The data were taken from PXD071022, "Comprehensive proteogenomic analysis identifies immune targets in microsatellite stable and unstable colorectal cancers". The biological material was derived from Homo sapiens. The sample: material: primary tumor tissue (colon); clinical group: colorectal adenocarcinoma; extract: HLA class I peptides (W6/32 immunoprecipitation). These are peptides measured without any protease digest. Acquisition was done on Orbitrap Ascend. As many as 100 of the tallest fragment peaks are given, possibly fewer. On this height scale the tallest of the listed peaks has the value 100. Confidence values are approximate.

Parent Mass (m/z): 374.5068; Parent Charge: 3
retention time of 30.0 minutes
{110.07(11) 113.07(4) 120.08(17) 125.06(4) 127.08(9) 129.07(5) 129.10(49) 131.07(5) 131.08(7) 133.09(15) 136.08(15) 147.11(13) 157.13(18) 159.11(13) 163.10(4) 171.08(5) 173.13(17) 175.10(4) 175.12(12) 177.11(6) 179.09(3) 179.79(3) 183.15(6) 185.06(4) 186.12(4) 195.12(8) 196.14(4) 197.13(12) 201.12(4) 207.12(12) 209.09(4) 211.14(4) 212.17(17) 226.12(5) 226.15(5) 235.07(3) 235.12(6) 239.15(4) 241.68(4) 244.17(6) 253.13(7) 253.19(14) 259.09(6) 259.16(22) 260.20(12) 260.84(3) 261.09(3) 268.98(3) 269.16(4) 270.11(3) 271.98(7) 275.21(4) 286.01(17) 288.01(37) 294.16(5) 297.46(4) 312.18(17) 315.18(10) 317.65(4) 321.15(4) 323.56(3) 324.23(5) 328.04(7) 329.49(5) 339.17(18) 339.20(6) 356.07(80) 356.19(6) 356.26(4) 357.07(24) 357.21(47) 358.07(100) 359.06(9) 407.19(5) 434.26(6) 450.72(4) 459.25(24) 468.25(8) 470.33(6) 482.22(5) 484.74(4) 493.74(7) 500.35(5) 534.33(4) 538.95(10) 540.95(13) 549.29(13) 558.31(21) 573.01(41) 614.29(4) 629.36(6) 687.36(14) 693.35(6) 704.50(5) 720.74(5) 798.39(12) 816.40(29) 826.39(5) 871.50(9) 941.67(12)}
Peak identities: 175.12 is y1 +R, 312.18 is y2 +H, 459.25 is y3 +F, 558.31 is y4 +V, 687.36 is y5 +E, 816.40 is y6 +E, 482.22 is y7²⁺ +M(ox), 798.39 is y6-H2O, 131.08 is a2, 110.07 is Imm-H, 120.08 is Imm-F
Call: ASM(ox)EEVFHR
Assignment confidence: 99%
Theoretical neutral mass: 1120.4971 Da
Precursor error: +1.3 ppm
Bonds covered: 7 of 8
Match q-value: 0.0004
Measured neutral mass: 1120.499 Da